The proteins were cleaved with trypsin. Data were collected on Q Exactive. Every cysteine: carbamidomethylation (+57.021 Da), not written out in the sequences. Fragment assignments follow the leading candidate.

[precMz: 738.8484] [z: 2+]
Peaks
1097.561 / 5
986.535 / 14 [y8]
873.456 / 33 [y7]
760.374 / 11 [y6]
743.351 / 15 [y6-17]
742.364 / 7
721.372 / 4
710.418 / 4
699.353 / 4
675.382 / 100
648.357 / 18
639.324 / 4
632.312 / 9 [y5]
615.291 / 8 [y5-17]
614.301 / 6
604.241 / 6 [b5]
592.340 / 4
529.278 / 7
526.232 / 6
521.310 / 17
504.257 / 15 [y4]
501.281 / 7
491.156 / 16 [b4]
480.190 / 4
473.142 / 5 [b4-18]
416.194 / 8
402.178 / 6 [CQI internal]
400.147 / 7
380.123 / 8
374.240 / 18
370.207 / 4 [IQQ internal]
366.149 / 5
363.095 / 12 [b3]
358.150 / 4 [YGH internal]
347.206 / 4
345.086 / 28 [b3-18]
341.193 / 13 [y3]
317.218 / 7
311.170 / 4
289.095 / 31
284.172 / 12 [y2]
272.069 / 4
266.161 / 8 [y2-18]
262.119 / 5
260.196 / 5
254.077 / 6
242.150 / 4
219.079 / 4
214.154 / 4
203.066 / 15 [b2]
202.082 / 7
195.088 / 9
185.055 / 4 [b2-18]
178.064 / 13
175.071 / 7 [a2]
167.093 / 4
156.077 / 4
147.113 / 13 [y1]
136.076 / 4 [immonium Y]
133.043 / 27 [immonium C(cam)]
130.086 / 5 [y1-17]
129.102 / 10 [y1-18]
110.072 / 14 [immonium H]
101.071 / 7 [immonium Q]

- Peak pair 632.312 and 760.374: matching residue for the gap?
  The gap amounts to 128.062; the matching residue is glutamine (Q) at residue mass 128.059.

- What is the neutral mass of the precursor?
  By the relation M = (m/z − 1.00728) × 2, M is 1475.682 Da.

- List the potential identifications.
  DSCQIIQQYGHK
Posterior probability: 99%
Close rivals: -